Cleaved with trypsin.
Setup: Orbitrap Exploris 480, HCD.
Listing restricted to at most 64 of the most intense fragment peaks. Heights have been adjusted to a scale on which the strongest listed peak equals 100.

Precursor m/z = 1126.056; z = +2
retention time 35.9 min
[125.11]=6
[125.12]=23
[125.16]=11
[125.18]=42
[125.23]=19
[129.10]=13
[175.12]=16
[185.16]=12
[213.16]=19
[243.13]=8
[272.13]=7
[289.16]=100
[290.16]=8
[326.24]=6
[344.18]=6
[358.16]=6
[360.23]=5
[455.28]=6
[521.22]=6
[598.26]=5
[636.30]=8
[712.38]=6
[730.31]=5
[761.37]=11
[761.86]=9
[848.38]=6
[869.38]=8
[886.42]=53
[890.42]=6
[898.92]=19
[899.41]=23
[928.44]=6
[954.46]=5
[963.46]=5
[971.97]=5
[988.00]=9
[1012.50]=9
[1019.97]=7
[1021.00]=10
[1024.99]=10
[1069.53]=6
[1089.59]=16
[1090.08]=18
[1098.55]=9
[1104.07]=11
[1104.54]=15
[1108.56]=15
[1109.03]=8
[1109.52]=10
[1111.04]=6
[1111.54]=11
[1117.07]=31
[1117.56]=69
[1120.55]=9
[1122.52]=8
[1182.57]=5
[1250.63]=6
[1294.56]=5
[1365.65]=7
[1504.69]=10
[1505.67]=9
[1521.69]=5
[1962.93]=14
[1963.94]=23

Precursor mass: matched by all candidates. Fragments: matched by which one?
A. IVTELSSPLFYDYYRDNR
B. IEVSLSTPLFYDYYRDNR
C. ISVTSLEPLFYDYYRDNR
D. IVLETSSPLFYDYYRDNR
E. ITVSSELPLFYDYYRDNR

Final answer: D, IVLETSSPLFYDYYRDNR. Matching the b and y ions to the spectrum gives 10 for A, 8 for B, 7 for C, 13 for D and 7 for E.

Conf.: 99%
Fragment annotation:
175.12 → y1
185.16 → a2
213.16 → b2
243.13 → internal LE
272.13 → y2-NH3
289.16 → y2
326.24 → b3
344.18 → internal LET
455.28 → b4
598.26 → internal DYYR
712.38 → b7-H2O
761.37 → y11^2
848.38 → y13^2
869.38 → y6-NH3
886.42 → y6
898.92 → y14^2
1019.97 → y16^2
1069.53 → y17^2
1117.56 → parent-NH3^2
1294.56 → y9-NH3
1504.69 → y11-NH3
1521.69 → y11
1962.93 → b16
1963.94 → b16 isotope